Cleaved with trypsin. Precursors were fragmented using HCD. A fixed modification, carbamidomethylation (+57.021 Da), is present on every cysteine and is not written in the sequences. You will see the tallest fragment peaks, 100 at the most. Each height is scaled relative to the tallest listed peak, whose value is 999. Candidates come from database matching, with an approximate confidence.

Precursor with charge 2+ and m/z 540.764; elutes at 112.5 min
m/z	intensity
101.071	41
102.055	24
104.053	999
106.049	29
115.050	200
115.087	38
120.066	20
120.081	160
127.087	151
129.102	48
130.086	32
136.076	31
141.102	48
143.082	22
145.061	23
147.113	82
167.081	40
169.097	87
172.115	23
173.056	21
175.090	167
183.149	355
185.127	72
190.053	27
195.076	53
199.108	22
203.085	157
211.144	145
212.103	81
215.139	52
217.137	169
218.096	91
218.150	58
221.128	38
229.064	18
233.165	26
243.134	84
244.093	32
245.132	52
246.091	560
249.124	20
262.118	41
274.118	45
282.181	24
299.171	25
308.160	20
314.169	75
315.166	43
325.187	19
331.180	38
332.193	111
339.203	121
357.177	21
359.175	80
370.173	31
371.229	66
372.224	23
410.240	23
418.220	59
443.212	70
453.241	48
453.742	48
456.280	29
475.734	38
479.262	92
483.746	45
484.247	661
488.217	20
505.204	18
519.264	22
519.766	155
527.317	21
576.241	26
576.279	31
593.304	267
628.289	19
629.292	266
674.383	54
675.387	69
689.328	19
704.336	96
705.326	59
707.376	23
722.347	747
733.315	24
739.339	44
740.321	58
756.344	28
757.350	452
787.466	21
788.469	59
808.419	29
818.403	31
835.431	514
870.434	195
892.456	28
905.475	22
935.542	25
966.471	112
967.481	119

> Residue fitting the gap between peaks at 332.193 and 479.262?
The match is phenylalanine (F): gap 147.069, residue mass 147.068.

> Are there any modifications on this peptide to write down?
Yes. Modification entry: carbamylation on the N-terminus.

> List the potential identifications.
(carb)-AMIENFNAK (99%)

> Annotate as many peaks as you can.
imm. E 102.055
imm. M 104.053
b1 115.050
imm. F 120.081
y1-H2O 129.102
y1-NH3 130.086
y1 147.113
internal IE-CO 215.139
internal MI-CO 217.137
a2 218.096
y2 218.150
internal IE 243.134
internal EN 244.093
internal MI 245.132
b2 246.091
internal NF 262.118
y3-NH3 315.166
a3 331.180
y3 332.193
internal IEN 357.177
b3 359.175
y7^2 418.220
y4 479.262
b4 488.217
internal ENFN 505.204
y5-NH3 576.279
y5 593.304
y6-H2O 704.336
y6-NH3 705.326
y6 722.347
y7-NH3 818.403
y7 835.431
y8 966.471
y8 M+1 967.481

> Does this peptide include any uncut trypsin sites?
Zero missed sites.